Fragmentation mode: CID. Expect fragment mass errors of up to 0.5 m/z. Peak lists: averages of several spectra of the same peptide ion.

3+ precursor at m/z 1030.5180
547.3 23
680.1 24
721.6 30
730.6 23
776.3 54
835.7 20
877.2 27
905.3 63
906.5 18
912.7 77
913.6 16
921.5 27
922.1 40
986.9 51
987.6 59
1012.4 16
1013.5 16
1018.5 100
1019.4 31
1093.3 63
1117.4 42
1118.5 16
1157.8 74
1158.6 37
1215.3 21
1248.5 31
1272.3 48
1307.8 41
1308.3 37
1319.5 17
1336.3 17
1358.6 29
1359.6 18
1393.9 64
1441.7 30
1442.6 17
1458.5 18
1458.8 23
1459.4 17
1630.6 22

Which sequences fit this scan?
AILQMSLDHHIVTPLTAMVIENDAGDER
Confidence: 0.99

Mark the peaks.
[(547.3, "y5"), (680.1, "b12++"), (730.6, "b13++"), (776.3, "y7"), (835.7, "b15++"), (877.2, "b16-H2O++"), (905.3, "y8"), (921.5, "b17++"), (986.9, "b18++"), (1018.5, "y9"), (1019.4, "y9 13C"), (1093.3, "b20++"), (1117.4, "y10"), (1118.5, "y10 13C"), (1157.8, "b21++"), (1248.5, "y11"), (1272.3, "b23++"), (1307.8, "b24++"), (1319.5, "y12"), (1336.3, "b25++"), (1358.6, "b12"), (1359.6, "b12 13C"), (1393.9, "b26++"), (1441.7, "b13-H2O"), (1442.6, "b13-H2O 13C"), (1458.5, "b27++"), (1630.6, "y15")]

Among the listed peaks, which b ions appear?
b12, b13, b15, b17, b18, b20, b21, b23, b24, b25, b26 and b27.

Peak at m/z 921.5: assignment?
m/z 921.5 is due to b17++, that is, the first 17 residues (AILQMSLDHHIVTPLTA), charge 2+.

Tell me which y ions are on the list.
y5, y7, y8, y9, y10, y11, y12 and y15.

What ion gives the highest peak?
The peak at m/z 1018.5 is assigned to y9, which represents the last 9 residues (IENDAGDER), charge 1+.